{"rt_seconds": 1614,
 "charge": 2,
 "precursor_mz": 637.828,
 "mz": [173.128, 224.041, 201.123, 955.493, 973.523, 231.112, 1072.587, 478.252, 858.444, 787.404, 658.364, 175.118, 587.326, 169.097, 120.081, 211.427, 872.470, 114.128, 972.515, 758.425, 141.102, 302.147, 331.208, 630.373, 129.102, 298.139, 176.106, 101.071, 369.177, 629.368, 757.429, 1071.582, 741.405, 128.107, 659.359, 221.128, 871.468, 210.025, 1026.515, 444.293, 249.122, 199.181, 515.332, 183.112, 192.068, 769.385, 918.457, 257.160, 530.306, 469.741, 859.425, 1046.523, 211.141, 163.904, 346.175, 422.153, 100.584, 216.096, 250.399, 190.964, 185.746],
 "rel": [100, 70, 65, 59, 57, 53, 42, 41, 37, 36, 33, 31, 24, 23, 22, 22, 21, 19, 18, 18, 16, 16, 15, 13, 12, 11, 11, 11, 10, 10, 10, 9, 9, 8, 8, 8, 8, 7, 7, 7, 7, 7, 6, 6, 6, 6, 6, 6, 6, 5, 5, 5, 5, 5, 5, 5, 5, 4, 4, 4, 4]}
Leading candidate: FTAPAEAGQNIR - confident
Modifications: none; Elemental formula: C55H87N17O18; Calculated mass: 1273.6415 Da; Explained intensity: 37%; Cleavages seen: 8 of 11; Stretches of unproven order: F1-T2, Q9-I11
Explained peaks:
m/z 101.071: immonium Q
m/z 120.081: immonium F
m/z 175.118: y(1)+
m/z 221.128: a(2)+
m/z 231.112: b(2)-H2O+
m/z 249.122: b(2)+
m/z 298.139: internal-PAE
m/z 302.147: b(3)-H2O+
m/z 369.177: internal-APAE
m/z 469.741: y(9)-NH3++
m/z 478.252: y(9)++
m/z 530.306: y(4)+
m/z 587.326: y(5)+
m/z 658.364: y(6)+
m/z 769.385: y(7)-H2O+
m/z 787.404: y(7)+
m/z 858.444: y(8)+
m/z 955.493: y(9)+
Probable co-eluting peptide: TVVTNQNALGVR [z=2] - b(2)+ 201.123, y(3)+ 331.208, y(4)+ 444.293, y(5)+ 515.332, y(6)+ 629.368, y(7)+ 757.429, y(8)+ 871.468, y(9)+ 972.515

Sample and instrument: The proteins underwent trypsin digestion. The mass spectrometer was Q Exactive HF.